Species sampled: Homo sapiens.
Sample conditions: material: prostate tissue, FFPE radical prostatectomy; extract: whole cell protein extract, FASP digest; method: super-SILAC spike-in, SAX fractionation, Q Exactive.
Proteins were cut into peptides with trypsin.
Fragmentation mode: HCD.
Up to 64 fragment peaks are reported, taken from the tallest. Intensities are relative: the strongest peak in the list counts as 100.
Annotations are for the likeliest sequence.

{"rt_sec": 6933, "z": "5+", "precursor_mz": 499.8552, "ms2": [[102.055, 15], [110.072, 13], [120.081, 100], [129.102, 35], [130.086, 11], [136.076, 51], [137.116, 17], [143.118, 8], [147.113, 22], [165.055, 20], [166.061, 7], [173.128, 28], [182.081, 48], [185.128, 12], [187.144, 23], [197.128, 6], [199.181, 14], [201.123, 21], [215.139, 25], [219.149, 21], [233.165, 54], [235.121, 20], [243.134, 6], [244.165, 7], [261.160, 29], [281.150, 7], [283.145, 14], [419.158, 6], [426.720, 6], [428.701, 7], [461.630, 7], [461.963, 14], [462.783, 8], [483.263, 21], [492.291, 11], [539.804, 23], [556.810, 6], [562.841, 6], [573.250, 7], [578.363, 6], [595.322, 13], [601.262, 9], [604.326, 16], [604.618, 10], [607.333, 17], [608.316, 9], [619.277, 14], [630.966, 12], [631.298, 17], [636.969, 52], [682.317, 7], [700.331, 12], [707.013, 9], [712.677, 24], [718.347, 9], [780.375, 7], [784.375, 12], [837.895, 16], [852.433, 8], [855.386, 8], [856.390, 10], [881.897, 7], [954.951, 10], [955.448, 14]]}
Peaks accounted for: 147.113 y1 +K, 492.291 y7^2, 556.810 y8^2 +E, 607.333 y9^2 +T, 780.375 y12^2 +C[Carbamidomethyl]GE, 837.895 y13^2 +N[Deamidated], 604.618 y14^3 +H, 954.951 y15^2 +P, 636.969 y15^3, 712.677 y18^3 +GGI, 261.160 b2 +IF, 129.102 y1-18, 130.086 y1-17, 233.165 a2, 102.055 E immonium, 110.072 H immonium, 120.081 F immonium, 136.076 Y immonium, 955.448 y15^2+i
Possible peptides:
#1 IFVGGIPHN[Deamidated]C[Carbamidomethyl]GETELREYFKK | 99%
Chemical formula: C113H171N29O33S; Calculated mass: 2494.2315 Da; Explained intensity: 46%; Source protein: DAZ-associated protein 1 (DAZAP1, Q96EP5); Taxon: Homo sapiens